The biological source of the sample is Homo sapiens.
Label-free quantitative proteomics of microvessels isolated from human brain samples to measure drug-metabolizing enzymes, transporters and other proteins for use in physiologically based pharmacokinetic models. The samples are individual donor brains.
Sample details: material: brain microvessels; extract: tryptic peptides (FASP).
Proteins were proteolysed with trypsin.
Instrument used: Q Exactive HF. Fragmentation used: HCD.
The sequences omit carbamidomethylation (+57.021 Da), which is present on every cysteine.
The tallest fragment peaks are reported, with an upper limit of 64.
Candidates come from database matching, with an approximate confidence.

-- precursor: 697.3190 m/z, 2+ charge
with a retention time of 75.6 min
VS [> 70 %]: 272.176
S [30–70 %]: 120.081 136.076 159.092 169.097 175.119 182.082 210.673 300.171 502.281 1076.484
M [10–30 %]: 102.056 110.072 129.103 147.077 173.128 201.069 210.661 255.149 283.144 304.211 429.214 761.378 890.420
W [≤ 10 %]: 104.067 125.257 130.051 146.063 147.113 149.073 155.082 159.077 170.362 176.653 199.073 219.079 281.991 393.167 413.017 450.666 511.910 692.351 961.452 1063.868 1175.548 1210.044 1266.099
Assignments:
- 175.119: y1
- 502.281: y4
- 761.378: y6
- 890.420: y7
- 961.452: y8
- 1076.484: y9
- 1175.548: y10
- 219.079: b2
- 201.069: b2-H2O
- 102.056: imm(E)
Plausible peptides:
- MSVDAECVPMVR | 99%
Formula: C56H96N16O19S3
Mass error: +2.5 ppm
Intensity explained: 23%
Backbone bonds with an ion: 7 of 11
Source protein: Galectin-3-binding protein (LGALS3BP, Q08380)
Location: 195-206
Taxon: Homo sapiens
Termini: one end was not made by the enzyme
Order taken from the database: M1-S2, C7-V8, P9-V11